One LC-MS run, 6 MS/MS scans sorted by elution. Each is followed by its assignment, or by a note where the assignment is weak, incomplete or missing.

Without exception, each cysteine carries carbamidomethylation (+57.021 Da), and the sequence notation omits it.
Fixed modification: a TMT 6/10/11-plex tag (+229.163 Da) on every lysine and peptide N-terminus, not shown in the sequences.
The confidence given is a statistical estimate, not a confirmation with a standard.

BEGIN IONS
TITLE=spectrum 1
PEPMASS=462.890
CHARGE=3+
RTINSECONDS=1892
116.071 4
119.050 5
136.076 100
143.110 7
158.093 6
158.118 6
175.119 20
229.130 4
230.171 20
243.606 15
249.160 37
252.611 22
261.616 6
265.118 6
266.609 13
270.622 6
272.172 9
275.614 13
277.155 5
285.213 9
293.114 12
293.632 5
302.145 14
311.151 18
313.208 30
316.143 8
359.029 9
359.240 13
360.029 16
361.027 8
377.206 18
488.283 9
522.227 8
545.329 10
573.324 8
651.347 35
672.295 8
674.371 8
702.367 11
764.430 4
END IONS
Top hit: M[+15.9949]PYEVPEPR and an aluminium ion in place of three protons (+23.958 Da), position not fixed by the fragments - 90%
Observed mass: 1385.648 Da
Peak assignments:
175.119 y1
272.172 y2
522.227 y4
261.616 y4++
311.151 y5++
377.206 b1
158.093 y1-NH3
252.611 y4-H2O++
302.145 y5-H2O++
573.324 b3-CH4SO
702.367 b4-CH4SO
136.076 immonium Y
230.171 cleaved tag

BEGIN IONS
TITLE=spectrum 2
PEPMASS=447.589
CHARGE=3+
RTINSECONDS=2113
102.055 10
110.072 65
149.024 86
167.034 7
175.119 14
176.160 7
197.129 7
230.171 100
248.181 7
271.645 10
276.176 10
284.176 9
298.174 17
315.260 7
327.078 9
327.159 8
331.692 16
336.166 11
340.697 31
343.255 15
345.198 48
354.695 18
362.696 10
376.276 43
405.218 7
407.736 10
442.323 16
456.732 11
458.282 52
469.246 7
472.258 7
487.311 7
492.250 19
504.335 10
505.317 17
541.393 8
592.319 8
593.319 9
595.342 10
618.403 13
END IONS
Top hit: IVVEEGAK with a calcium ion in place of two protons (+37.947 Da); the site is not settled - 40%
Observed mass: 1339.745 Da
Peak assignments:
376.276 y1
504.335 y3
343.255 b1
442.323 b2
541.393 b3
487.311 y3-NH3
315.260 a1
102.055 immonium E
230.171 cleaved tag

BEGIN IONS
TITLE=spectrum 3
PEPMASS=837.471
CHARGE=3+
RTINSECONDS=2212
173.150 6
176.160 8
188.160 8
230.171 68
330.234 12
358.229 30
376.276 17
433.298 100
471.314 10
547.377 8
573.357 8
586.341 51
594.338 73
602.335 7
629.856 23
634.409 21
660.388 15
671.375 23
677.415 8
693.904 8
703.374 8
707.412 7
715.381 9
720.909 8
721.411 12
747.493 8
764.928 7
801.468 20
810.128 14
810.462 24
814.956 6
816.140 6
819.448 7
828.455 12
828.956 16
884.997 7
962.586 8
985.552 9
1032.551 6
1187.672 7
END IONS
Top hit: QLDEKDAM[+15.9949]VSQ[+0.9840]LSRGK selected as M+1 - 85% or QLDEKDAM[+15.9949]VSQLSRGK selected as M+2 - 5%
The extra dalton could be deamidation or an isotope peak.
Theoretical neutral mass: 2508.3826 Da
Bond coverage: 9 of 15
Observed mass: 2509.391 Da (M+1 peak)
Peak assignments under the best match:
376.276 y1
433.298 y2
358.229 b1
471.314 b2
586.341 b3
715.381 b4
1187.672 b6
594.338 b6++
629.856 b7++
703.374 b8++
330.234 a1
602.335 internal DEK
230.171 cleaved tag

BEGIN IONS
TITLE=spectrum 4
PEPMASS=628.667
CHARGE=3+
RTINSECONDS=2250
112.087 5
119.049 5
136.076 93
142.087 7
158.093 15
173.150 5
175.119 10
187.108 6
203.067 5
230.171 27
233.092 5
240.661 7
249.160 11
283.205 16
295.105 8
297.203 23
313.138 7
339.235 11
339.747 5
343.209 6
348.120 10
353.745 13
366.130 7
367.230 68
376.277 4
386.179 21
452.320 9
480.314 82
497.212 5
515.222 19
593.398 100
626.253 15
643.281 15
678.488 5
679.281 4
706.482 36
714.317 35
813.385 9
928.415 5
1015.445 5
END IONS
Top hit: HILIYSDVAQED[-18.0106]GGR - 85%
Theoretical neutral mass: 1882.9740 Da
Bond coverage: 12 of 14
Observed mass: 1882.979 Da
Peak assignments:
175.119 y1
386.179 y4
515.222 y5
643.281 y6
714.317 y7
813.385 y8
928.415 y9
1015.445 y10
367.230 b1
480.314 b2
240.661 b2++
593.398 b3
297.203 b3++
706.482 b4
353.745 b4++
158.093 y1-NH3
497.212 y5-H2O
626.253 y6-NH3
313.138 y6-H2O++
339.235 a1
452.320 a2
678.488 a4
203.067 internal SD
348.120 internal YSD-H2O
366.130 internal YSD
112.087 immonium R-NH3
136.076 immonium Y
230.171 cleaved tag

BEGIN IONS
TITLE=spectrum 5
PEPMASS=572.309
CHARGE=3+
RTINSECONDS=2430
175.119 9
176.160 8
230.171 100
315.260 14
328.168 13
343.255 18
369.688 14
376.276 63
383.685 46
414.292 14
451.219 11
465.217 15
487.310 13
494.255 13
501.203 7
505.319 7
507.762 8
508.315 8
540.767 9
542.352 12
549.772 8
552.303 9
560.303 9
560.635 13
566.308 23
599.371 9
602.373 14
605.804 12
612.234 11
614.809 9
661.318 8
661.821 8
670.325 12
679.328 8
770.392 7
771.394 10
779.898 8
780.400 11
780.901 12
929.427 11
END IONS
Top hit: LAQGEYIAPEK, carrying a calcium ion in place of two protons (+37.947 Da) at an undetermined site - 90%
Observed mass: 1713.905 Da
Peak assignments:
376.276 y1
505.319 y2
602.373 y3
343.255 b1
414.292 b2
542.352 b3
599.371 b4
929.427 b6
487.310 y2-H2O
549.772 y7-H2O++
315.260 a1
566.308 parent-H2O+++
230.171 cleaved tag

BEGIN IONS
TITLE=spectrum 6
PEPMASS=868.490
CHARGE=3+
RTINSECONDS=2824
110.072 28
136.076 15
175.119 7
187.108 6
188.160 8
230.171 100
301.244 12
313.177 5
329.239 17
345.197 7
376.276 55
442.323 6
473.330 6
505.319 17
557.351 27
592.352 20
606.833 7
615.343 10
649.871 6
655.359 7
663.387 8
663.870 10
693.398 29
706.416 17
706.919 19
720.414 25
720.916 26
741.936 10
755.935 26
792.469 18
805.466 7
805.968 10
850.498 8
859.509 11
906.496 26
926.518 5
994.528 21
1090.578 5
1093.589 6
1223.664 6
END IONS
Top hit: VLDRPGPPE[-18.0106]GPLAVSDVTSEK - 85%
Theoretical neutral mass: 2602.4372 Da
Bond coverage: 13 of 20
Observed mass: 2602.448 Da
Peak assignments:
376.276 y1
505.319 y2
592.352 y3
693.398 y4
792.469 y5
994.528 y7
1093.589 y8
329.239 b1
442.323 b2
557.351 b3
615.343 b10++
663.870 b11++
720.414 b12++
755.935 b13++
805.466 b14++
906.496 b16++
850.498 b6-NH3
606.833 b10-NH3++
655.359 b11-NH3++
301.244 a1
187.108 internal VS
230.171 cleaved tag
720.916 b12++ iso1
805.968 b14++ iso1

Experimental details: Sample organism: Mus musculus. The sample: strain: C57BL/6 background; material: tibialis anterior muscle; health: mixed: healthy and Duchenne muscular dystrophy models; time: 80 weeks of age; multiplexed genotypes: wild type, mdx, mdx52 (3 mice each); fraction: IEF fraction 54. Peptides were produced with trypsin as the protease. Instrument: Q Exactive, HCD.